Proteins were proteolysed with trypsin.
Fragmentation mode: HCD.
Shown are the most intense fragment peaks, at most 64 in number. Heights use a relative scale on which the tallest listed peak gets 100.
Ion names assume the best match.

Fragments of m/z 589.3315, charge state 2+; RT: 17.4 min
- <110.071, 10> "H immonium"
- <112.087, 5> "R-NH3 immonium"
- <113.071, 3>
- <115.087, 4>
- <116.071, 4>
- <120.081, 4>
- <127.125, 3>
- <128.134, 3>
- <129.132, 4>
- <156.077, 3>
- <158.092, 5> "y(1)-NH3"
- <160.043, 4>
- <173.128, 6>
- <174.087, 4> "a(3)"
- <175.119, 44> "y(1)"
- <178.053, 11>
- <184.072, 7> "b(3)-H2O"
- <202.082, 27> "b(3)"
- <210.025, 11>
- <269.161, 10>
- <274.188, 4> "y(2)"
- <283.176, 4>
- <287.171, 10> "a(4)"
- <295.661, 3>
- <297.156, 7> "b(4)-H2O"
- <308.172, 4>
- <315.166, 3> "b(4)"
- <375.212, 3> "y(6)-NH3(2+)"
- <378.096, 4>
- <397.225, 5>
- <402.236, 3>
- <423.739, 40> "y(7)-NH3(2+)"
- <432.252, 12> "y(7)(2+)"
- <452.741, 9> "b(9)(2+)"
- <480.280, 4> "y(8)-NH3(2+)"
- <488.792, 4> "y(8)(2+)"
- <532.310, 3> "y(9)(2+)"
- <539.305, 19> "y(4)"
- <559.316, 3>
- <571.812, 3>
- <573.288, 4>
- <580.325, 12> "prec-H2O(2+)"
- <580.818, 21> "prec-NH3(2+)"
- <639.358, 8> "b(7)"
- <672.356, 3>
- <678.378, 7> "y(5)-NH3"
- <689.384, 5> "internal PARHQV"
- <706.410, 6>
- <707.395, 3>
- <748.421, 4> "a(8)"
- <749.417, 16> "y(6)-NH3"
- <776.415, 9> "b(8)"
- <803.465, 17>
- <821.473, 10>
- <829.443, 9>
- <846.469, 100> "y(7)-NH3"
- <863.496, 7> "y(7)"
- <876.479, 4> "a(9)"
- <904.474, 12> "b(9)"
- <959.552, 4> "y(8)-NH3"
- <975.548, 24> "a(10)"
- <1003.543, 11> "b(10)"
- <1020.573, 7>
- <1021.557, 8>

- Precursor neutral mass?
  1176.648 Da; that is (m/z − 1.00728) times 2.

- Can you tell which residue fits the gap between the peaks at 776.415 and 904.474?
  Measured gap 128.059 versus residue mass 128.059: a match to glutamine (Q).

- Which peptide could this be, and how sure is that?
  GGSLPARHQVR [0.99]

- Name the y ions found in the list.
  y1, y2, y4, y7, y8 and y9.

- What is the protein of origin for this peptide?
  Basement membrane-specific heparan sulfate proteoglycan core protein (Hspg2, E9PZ16, Mus musculus), residues 2282 to 2292.

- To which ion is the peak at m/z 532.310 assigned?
  m/z 532.310 is assigned as y(9)(2+), that is, the last 9 residues (SLPARHQVR), charge 2+.

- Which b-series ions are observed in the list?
  b3, b4, b7, b8, b9 and b10.